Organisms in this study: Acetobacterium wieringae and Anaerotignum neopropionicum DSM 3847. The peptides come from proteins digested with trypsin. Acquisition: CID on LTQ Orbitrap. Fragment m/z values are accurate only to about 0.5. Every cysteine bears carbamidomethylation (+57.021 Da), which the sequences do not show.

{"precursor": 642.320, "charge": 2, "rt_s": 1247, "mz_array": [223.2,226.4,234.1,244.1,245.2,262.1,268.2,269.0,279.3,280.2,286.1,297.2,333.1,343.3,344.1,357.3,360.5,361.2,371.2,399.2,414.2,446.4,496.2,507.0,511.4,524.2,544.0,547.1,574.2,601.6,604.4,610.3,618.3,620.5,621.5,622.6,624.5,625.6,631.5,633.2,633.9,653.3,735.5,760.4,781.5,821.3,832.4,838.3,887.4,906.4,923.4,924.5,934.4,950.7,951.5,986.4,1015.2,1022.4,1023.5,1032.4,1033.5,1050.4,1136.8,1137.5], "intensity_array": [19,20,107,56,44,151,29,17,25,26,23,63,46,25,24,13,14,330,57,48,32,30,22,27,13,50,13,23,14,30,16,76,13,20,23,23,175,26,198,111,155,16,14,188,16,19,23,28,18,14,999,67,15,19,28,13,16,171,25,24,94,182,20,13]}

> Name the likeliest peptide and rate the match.
M[Oxidation]NVYEGQLVSK
Confidence in the match: 0.99

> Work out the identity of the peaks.
446.4 y4
631.5 y6
760.4 y7
923.4 y8
1022.4 y9
262.1 b2
361.2 b3
524.2 b4
838.3 b7
951.5 b8
1050.4 b9
1137.5 b10
244.1 b2-H2O
1032.4 b9-H2O
1033.5 b9-NH3
496.2 a4
234.1 y2 or a2
633.2 p-H2O++
924.5 y8 isotope
1023.5 y9 isotope

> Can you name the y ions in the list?
y4, y6, y7, y8 and y9.

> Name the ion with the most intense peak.
The identity of the m/z 923.4 peak is y8: the last 8 residues (YEGQLVSK), charge 1+.